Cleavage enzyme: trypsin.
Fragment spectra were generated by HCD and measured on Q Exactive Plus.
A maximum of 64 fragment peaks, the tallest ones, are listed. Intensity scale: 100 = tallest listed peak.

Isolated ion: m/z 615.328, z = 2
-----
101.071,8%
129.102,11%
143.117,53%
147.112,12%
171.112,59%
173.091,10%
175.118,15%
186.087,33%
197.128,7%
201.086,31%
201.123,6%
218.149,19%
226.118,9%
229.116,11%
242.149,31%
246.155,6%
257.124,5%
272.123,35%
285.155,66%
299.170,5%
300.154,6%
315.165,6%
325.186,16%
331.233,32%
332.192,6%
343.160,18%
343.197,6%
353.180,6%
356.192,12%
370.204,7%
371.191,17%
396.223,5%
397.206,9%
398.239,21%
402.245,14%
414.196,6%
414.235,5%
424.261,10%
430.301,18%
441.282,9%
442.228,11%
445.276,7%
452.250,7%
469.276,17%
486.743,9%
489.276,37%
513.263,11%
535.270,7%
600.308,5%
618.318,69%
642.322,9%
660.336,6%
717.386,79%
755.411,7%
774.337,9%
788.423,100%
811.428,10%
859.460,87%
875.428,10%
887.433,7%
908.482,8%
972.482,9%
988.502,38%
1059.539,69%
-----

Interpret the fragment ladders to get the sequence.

The precursor ion (m/z 615.328, charge 2+) has a neutral mass of 1228.641 Da.

Take water plus a proton (19.018) as the start and read the y series from the C-terminus:
y1 175.118: +156.100 = R
y2 246.155: +71.037 = A
y? 402.245: +156.090 = tentatively R, or G + V, order unknown
y? 489.276: +87.031 = S
y? 618.318: +129.042 = E
y? 717.386: +99.068 = V
y? 788.423: +71.037 = A
y? 859.460: +71.037 = A
y? 988.502: +129.042 = E
y? 1059.539: +71.037 = A
Gap between the last y ion and the whole peptide (MH+): 170.11 = tentatively A + V, or G + L/I, order unknown

Reading the b ions from the N-terminus, with a proton (1.007) as the start:
b2 171.112: +170.105 = tentatively A + V, or G + L/I, order unknown
b3 242.149: +71.037 = A
b4 371.191: +129.042 = E
b5 442.228: +71.037 = A
b6 513.263: +71.035 = A

These singly charged ions give only part of the sequence: <gap 170.105>AEAAVES<gap 156.090>AR.

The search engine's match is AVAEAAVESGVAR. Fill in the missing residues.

AV accounts for the 170.105 gap (calc. 170.106).
GV accounts for the 156.090 gap (calc. 156.090).
The whole peptide comes to 1228.641 Da, against 1228.641 measured.

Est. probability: 0.99
Assigned peaks: 175.118 (y1), 246.155 (y2), 402.245 (y4), 489.276 (y5), 618.318 (y6), 717.386 (y7), 788.423 (y8), 859.460 (y9), 988.502 (y10), 1059.539 (y11), 171.112 (b2), 242.149 (b3), 371.191 (b4), 442.228 (b5), 513.263 (b6), 600.308 (y6-H2O), 353.180 (b4-H2O), 143.117 (a2), 343.197 (a4), 414.235 (a5), 173.091 (AE-CO internal), 201.086 (AE internal), 201.123 (VE-CO internal), 229.116 (VE internal), 272.123 (AEA internal), 300.154 (VAE internal), 315.165 (SGVA internal), 343.160 (AEAA internal)